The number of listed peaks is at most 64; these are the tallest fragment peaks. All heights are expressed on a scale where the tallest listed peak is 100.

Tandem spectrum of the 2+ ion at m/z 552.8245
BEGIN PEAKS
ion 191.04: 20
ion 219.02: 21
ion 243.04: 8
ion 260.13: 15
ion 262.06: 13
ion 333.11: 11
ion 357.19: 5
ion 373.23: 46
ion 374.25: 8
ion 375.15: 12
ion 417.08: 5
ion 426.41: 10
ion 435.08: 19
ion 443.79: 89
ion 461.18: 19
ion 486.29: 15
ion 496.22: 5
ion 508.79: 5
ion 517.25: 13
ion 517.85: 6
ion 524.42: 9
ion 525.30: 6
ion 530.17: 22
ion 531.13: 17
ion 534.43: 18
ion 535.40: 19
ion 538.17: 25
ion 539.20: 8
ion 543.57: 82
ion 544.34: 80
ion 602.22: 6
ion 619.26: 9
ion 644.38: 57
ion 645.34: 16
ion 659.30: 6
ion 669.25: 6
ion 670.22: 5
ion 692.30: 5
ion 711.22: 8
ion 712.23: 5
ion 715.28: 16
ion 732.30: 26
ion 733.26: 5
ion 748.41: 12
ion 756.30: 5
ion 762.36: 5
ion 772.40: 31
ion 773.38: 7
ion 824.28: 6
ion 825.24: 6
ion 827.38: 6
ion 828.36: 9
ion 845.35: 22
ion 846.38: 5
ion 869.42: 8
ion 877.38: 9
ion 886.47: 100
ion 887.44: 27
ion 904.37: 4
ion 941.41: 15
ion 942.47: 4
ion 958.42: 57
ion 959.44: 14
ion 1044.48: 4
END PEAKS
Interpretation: AFNQSAILIK
How sure: 99%
PTMs: none | Precursor error: +0.5 ppm | Intensity explained: 70% | Cleavages seen: 8 of 9 | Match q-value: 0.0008
Fragment assignments:
BEGIN PEAKS
ion 191.04: 20 [a2]
ion 219.02: 21 [b2]
ion 243.04: 8 [y2-NH3]
ion 260.13: 15 [y2]
ion 262.06: 13 [unassigned]
ion 333.11: 11 [b3]
ion 357.19: 5 [unassigned]
ion 373.23: 46 [y3]
ion 374.25: 8 [y3 isotope]
ion 375.15: 12 [unassigned]
ion 417.08: 5 [unassigned]
ion 426.41: 10 [unassigned]
ion 435.08: 19 [unassigned]
ion 443.79: 89 [y8^2]
ion 461.18: 19 [b4]
ion 486.29: 15 [y4]
ion 496.22: 5 [unassigned]
ion 508.79: 5 [unassigned]
ion 517.25: 13 [y9^2]
ion 517.85: 6 [unassigned]
ion 524.42: 9 [unassigned]
ion 525.30: 6 [unassigned]
ion 530.17: 22 [b5-H2O]
ion 531.13: 17 [unassigned]
ion 534.43: 18 [unassigned]
ion 535.40: 19 [unassigned]
ion 538.17: 25 [unassigned]
ion 539.20: 8 [unassigned]
ion 543.57: 82 [precursor-H2O^2]
ion 544.34: 80 [unassigned]
ion 602.22: 6 [b6-NH3]
ion 619.26: 9 [b6]
ion 644.38: 57 [y6]
ion 645.34: 16 [y6 isotope]
ion 659.30: 6 [unassigned]
ion 669.25: 6 [unassigned]
ion 670.22: 5 [unassigned]
ion 692.30: 5 [unassigned]
ion 711.22: 8 [unassigned]
ion 712.23: 5 [unassigned]
ion 715.28: 16 [b7-NH3]
ion 732.30: 26 [b7]
ion 733.26: 5 [b7 isotope]
ion 748.41: 12 [unassigned]
ion 756.30: 5 [unassigned]
ion 762.36: 5 [unassigned]
ion 772.40: 31 [y7]
ion 773.38: 7 [y7 isotope]
ion 824.28: 6 [unassigned]
ion 825.24: 6 [unassigned]
ion 827.38: 6 [b8-H2O]
ion 828.36: 9 [b8-NH3]
ion 845.35: 22 [b8]
ion 846.38: 5 [b8 isotope]
ion 869.42: 8 [y8-NH3]
ion 877.38: 9 [unassigned]
ion 886.47: 100 [y8]
ion 887.44: 27 [y8 isotope]
ion 904.37: 4 [unassigned]
ion 941.41: 15 [b9-NH3]
ion 942.47: 4 [b9-NH3 isotope]
ion 958.42: 57 [b9]
ion 959.44: 14 [b9 isotope]
ion 1044.48: 4 [unassigned]
END PEAKS

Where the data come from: Experimental condition: run type: standard; material: synthetic tryptic peptide pool. The mass spectrometer used was Orbitrap Fusion ETD, with CID as the fragmentation method. Fragment m/z values are accurate only to about 0.5. These are synthetic peptides, not a digest.